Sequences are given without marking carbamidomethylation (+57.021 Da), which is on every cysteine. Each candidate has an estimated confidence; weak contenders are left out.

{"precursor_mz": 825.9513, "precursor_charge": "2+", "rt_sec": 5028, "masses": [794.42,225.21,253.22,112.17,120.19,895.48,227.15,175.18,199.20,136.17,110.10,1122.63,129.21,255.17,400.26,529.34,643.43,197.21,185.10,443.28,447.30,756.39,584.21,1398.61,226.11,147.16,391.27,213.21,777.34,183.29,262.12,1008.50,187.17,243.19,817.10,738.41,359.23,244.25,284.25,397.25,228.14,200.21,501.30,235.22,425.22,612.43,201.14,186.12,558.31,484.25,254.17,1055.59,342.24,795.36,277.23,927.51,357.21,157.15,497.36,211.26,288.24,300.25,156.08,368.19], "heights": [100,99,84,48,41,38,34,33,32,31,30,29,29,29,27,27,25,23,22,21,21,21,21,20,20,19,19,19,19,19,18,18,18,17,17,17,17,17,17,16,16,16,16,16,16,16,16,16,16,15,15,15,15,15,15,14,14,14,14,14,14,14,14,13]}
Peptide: [Delta:H(2)C(2)]-ILFENLTPLHANSR, 85%; else other, 15%
Monoisotopic mass: 1649.8889 Da
Error: -0.5 ppm
Explained intensity: 53%
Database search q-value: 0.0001
Measured neutral mass: 1649.888 Da
Order not fixed by the main ion series: I1-L2, P8-L9, A11-N12
Peak assignments: immonium H at 110.10, a(1) at 112.17, immonium F at 120.19, y(1)-H2O at 157.15, y(1) at 175.18, a(2) at 225.21, b(2)-H2O at 235.22, b(2) at 253.22, y(2) at 262.12, y(3)-NH3 at 359.23, b(3) at 400.26, y(4) at 447.30, a(4) at 501.30, b(4) at 529.34, y(5) at 584.21, b(5) at 643.43, b(6)-H2O at 738.41, b(6) at 756.39, y(7) at 794.42, y(7) 13C at 795.36, prec-H2O(2+) at 817.10, y(8) at 895.48, y(9) at 1008.50, y(10) at 1122.63, y(12) at 1398.61

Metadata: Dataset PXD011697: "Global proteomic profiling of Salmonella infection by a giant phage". Conditions of this sample: organism: Salmonella enterica serovar Typhimurium; material: cells; medium: M9CA medium with glucose. enzyme=trypsin. Instrument of acquisition: Orbitrap Fusion Lumos. Expect fragment mass errors of up to 0.5 m/z.